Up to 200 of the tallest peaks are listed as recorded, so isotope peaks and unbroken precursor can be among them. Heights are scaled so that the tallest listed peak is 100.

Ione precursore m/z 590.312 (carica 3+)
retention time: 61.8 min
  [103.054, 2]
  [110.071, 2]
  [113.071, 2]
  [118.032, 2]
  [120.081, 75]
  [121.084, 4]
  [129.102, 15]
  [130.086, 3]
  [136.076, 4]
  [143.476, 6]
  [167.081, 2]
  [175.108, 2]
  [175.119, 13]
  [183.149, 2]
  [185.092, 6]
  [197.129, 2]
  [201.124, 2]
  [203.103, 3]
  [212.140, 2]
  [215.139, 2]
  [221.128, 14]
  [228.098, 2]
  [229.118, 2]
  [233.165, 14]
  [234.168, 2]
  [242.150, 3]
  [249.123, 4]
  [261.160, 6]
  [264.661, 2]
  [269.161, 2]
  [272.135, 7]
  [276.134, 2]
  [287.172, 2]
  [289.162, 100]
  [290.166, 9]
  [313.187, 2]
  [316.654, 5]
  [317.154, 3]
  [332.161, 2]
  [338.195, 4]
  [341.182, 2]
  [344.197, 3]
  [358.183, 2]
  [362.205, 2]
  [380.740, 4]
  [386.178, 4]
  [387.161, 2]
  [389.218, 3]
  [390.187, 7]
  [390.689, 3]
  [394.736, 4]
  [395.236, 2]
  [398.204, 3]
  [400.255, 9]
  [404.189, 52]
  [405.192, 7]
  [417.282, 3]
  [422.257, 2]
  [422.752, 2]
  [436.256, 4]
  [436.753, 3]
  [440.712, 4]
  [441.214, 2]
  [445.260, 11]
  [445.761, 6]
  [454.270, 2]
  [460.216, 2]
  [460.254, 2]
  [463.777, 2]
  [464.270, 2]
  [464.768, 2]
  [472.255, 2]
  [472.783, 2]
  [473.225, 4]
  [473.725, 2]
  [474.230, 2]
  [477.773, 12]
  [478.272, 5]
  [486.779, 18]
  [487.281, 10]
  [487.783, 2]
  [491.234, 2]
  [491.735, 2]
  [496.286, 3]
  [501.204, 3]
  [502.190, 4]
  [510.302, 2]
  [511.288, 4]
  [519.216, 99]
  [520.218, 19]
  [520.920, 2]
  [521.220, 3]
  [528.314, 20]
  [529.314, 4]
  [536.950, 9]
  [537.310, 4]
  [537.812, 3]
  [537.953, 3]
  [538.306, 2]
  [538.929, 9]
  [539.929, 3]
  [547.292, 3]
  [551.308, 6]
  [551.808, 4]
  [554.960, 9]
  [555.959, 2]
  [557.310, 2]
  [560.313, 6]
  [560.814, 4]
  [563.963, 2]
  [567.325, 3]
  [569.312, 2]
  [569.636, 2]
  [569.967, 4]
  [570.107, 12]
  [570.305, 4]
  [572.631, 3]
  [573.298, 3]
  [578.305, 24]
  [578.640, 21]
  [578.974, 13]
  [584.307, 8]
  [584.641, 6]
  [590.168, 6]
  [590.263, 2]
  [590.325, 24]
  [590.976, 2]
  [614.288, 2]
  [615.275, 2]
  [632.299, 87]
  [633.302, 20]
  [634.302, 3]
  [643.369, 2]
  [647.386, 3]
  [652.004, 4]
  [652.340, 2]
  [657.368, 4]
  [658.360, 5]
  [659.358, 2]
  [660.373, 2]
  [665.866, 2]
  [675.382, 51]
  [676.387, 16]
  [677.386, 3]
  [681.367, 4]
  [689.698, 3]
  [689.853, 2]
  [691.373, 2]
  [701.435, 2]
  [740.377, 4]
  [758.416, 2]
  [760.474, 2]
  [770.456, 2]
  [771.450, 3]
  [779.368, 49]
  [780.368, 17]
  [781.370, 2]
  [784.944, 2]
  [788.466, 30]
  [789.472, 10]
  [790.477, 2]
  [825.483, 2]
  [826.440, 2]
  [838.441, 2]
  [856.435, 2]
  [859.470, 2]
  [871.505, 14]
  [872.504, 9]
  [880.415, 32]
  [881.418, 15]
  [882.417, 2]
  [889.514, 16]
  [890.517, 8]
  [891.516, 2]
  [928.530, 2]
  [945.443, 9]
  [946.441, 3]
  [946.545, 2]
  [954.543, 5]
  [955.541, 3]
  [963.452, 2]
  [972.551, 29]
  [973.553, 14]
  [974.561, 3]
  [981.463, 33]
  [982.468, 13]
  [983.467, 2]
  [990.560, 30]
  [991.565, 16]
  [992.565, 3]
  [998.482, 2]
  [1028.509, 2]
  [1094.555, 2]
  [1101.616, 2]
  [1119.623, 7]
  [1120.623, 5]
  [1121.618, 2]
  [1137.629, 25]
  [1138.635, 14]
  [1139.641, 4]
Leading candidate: KSAIQFLTTFLDN[Deamidated]NR
How sure: 0.99
Alternatives: n/a
Modifications: deamidation on N13
Molecular formula: C79H125N21O25
Share of listed intensity explained: 77%
Bonds covered: 12 of 14
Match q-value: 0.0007
Organism: Caenorhabditis elegans
Stretches of unproven order: K1-A3
Ions assigned:
120.081  immonium F
121.084  immonium F 13C
175.108  TT-CO internal
175.119  y1
185.092  TT-H2O internal
197.129  LT-H2O internal
201.124  LD-CO internal
203.103  TT internal
215.139  LT internal
221.128  TF-CO internal
229.118  LD internal
233.165  FL-CO internal
234.168  FL-CO internal 13C
242.150  IQ internal
249.123  TF internal
261.160  FL internal
264.661  b5(2+)
269.161  b3-H2O
272.135  y2-NH3
276.134  QF internal
287.172  b3
289.162  y2
290.166  y2 13C
313.187  AIQ internal
316.654  y5(2+)
317.154  y5(2+) 13C
338.195  b6(2+)
344.197  FLT-H2O internal
362.205  FLT internal
386.178  y3-H2O
387.161  y3-NH3
389.218  IQF internal
390.187  y6(2+)
390.689  y6(2+) 13C
394.736  b7(2+)
395.236  b7(2+) 13C
400.255  b4
404.189  y3
405.192  y3 13C
436.256  b8-H2O(2+)
440.712  y7(2+)
441.214  y7(2+) 13C
445.260  b8(2+)
445.761  b8(2+) 13C
460.254  AIQF internal
486.779  b9-H2O(2+)
487.281  b9-H2O(2+) 13C
487.783  b9-H2O(2+) 13C2
491.234  y8(2+)
491.735  y8(2+) 13C
501.204  y4-H2O
502.190  y4-NH3
510.302  b5-H2O
511.288  b5-NH3
519.216  y4
520.218  y4 13C
521.220  y4 13C2
528.314  b5
529.314  b5 13C
560.313  b10-H2O(2+)
560.814  b10-H2O(2+) 13C
584.307  p-H2O(3+)
584.641  p-H2O(3+) 13C
614.288  y5-H2O
615.275  y5-NH3
632.299  y5
633.302  y5 13C
634.302  y5 13C2
647.386  a6
657.368  b6-H2O
658.360  b6-NH3
659.358  b6-NH3 13C
675.382  b6
676.387  b6 13C
677.386  b6 13C2
760.474  a7
770.456  b7-H2O
779.368  y6
780.368  y6 13C
781.370  y6 13C2
788.466  b7
789.472  b7 13C
790.477  b7 13C2
871.505  b8-H2O
872.504  b8-H2O 13C
880.415  y7
881.418  y7 13C
882.417  y7 13C2
889.514  b8
890.517  b8 13C
891.516  b8 13C2
963.452  y8-H2O
972.551  b9-H2O
973.553  b9-H2O 13C
974.561  b9-H2O 13C2
981.463  y8
982.468  y8 13C
983.467  y8 13C2
990.560  b9
991.565  b9 13C
992.565  b9 13C2
1094.555  y9
1119.623  b10-H2O
1120.623  b10-H2O 13C
1121.618  b10-H2O 13C2
1137.629  b10
1138.635  b10 13C
1139.641  b10 13C2

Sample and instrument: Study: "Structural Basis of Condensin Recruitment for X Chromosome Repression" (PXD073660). Sample species: Caenorhabditis elegans. Conditions of this sample: treatment: BS3 cross-linking; dose: 0.5 mM BS3; extract: in-gel trypsin digest of cross-linked bands. Digestion protease: trypsin. Run on Orbitrap Ascend.